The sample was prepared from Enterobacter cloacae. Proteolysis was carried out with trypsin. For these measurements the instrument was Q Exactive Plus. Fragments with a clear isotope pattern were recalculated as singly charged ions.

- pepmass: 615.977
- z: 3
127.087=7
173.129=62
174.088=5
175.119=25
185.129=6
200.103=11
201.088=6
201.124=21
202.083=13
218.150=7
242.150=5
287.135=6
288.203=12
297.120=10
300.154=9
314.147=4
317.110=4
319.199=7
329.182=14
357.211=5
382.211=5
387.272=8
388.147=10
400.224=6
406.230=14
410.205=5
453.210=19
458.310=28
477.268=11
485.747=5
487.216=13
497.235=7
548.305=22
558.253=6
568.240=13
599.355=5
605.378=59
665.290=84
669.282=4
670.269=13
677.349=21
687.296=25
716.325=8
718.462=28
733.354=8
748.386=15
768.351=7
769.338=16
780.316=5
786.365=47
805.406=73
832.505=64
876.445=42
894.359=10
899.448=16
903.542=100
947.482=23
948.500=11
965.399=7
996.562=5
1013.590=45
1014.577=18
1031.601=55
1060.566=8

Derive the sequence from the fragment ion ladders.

The precursor is at m/z 615.977, its charge is 3+, and its neutral mass is 1844.909 Da.

y series, read from the C-terminus, starting from water plus a proton (19.018):
y2 218.150: +199.132 = maybe A + K; order not shown
y3 319.199: +101.049 = T
y4 406.230: +87.031 = S
y5 477.268: +71.038 = A
y6 548.305: +71.037 = A
y7 677.349: +129.044 = E
y8 748.386: +71.037 = A
y9 805.406: +57.020 = G
y10 876.445: +71.039 = A
y11 947.482: +71.037 = A
y12 1060.566: +113.084 = L/I
From the last y ion up to MH+: 785.35 = a gap that this step does not resolve

b-ion series, N-terminus onward, starting at 1.007 (a proton):
b2 202.083: +201.076 = maybe N + S; order not shown
b3 317.110: +115.027 = D
b4 388.147: +71.037 = A
b5 487.216: +99.069 = V
b6 558.253: +71.037 = A
b7 687.296: +129.043 = E
b8 786.365: +99.069 = V
b9 899.448: +113.083 = L/I

These singly charged ions give only part of the sequence: {201.076}DAVAEVLAAGAEAAST{199.132}. L stands for leucine or isoleucine, which have the same mass.

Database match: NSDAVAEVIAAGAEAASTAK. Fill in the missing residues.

NS weighs 201.075, for the gap of 201.076.
AK weighs 199.132, for the gap of 199.132.
Total: 1844.912 Da calculated, 1844.909 Da from the precursor.

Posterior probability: 0.99
Annotated peaks:
y9 805.41
b8 786.37
y10 876.45
b7 687.30
y11 947.48
y6 548.31
y2-NH3 201.12
y7 677.35
b9 899.45
b8-NH3 769.34
y8 748.39
y4 406.23
b7-NH3 670.27
b5 487.22
b2 202.08
internal AAG 200.10
y11 M+1 948.50
y5 477.27
b4 388.15
internal VAE 300.15
y12 1060.57
y3 319.20
y2 218.15
b8-H2O 768.35
b6 558.25
a2 174.09
internal AVA 242.15
b3 317.11
b7-H2O 669.28